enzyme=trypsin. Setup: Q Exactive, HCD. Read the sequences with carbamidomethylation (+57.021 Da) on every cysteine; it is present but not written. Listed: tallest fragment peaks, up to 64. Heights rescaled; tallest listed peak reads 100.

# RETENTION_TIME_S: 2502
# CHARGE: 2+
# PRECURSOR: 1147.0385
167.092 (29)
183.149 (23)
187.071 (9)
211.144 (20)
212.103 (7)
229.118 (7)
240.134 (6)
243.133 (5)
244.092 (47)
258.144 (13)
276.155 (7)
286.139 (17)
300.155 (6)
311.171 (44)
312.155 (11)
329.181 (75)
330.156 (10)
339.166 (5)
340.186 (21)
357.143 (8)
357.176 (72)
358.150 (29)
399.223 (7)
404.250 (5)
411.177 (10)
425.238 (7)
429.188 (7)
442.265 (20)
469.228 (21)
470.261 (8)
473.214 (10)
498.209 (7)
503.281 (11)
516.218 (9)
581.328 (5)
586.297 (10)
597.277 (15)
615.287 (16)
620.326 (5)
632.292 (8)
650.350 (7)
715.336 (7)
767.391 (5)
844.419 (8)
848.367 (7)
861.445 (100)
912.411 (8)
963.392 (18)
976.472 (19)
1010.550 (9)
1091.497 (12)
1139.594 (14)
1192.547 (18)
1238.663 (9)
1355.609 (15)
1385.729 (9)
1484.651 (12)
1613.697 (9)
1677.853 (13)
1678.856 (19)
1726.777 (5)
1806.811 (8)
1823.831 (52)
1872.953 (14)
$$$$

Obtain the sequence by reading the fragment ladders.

Precursor (2+) at m/z 1147.0385: neutral mass 2292.062 Da.

For the y series, read from the C-terminus and start from water plus a proton (19.018):
y2 276.155: +257.137 = possibly E + K, or R + T
y4 503.281: +227.126 = possibly A + R, or L/I + N, or Q + V
y5 650.350: +147.069 = F
y7 861.445: +211.095 = possibly N + P
y8 976.472: +115.027 = D
y9 1091.497: +115.025 = D
y10 1192.547: +101.050 = T
y11 1355.609: +163.062 = Y
y12 1484.651: +129.042 = E
y13 1613.697: +129.046 = E
y14 1726.777: +113.080 = L/I
y15 1823.831: +97.054 = P
Subtract the last y ion from the whole peptide (MH+): 469.24 = an open gap

b ions in order from the N-terminus, measured from a proton (1.007):
b ion 187.071: +186.064 = possibly W, or A + D, or E + G
b ion 244.092: +57.021 = G
b ion 357.176: +113.084 = L/I
b ion 470.261: +113.085 = L/I

Partial sequence: (186.064 Da)GLLPLEEYTDD(211.095 Da)F(227.126 Da)(257.137 Da). L = Leu or Ile.

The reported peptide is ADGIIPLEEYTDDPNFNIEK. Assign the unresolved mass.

- AD: calculated 186.064, observed 186.064
- PN: calculated 211.096, observed 211.095
- NI: calculated 227.127, observed 227.126
- EK: calculated 257.138, observed 257.137
The peptide's calculated mass is 2292.080 Da.

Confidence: 0.90
Fragment assignments:
861.445: y7
329.181: a4
357.176: b4
1823.831: y15
244.092: b3
183.149: int IP-CO
469.228: int PLEE
340.186: int PLE
211.144: int IP
442.265: a5
976.472: y8
1192.547: y10
286.139: int DGI
1355.609: y11
258.144: y2-H2O
1091.497: y9
1484.651: y12
503.281: y4
586.297: int PNFNI
473.214: int PNFN
187.071: b2
1613.697: y13
844.419: y7-NH3
632.292: int PLEEY
1806.811: y15-NH3
912.411: y15++
470.261: b5
650.350: y5
276.155: y2
399.223: int DGII
212.103: int PN
715.336: int PNFNIE
243.133: int LE
339.166: b4-H2O
1726.777: y14